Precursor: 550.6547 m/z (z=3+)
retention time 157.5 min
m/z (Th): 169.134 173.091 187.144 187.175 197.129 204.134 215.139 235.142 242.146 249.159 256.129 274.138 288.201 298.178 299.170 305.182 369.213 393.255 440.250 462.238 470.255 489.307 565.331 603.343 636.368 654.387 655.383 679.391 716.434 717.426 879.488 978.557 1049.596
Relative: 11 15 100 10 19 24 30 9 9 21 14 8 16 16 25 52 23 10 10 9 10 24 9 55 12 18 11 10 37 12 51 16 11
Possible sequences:
* TLTATLAVYLNALTGK (high)
Modifications: none; Matched intensity: 79%; Backbone bonds with an ion: 9 of 15; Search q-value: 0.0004; Organism: Cupriavidus metallidurans
Labelled peaks:
a2	187.144
y6	603.343
y3	305.182
y8	879.488
y7	716.434
b2	215.139
int. LNA	299.170
y5	489.307
y2	204.134
b4-H2O	369.213
b2-H2O	197.129
b7-H2O	654.387
y9	978.557
b3-H2O	298.178
int. TA	173.091
int. TAT-H2O	256.129
y10	1049.596
y8^2	440.250
b5-H2O	470.255
int. TAT	274.138

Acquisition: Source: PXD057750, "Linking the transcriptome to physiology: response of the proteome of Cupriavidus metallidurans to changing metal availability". Biological source: Cupriavidus metallidurans CH34. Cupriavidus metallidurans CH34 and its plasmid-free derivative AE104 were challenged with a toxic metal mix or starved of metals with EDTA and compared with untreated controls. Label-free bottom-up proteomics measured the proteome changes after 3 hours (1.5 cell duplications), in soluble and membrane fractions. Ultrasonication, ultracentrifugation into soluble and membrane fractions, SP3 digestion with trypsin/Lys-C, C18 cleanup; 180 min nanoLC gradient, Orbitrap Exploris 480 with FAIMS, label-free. Conditions of this sample: medium: Tris-buffered mineral salt medium with sodium gluconate. The protease used was trypsin. Acquisition details: instrument Orbitrap Exploris 480, fragmentation HCD.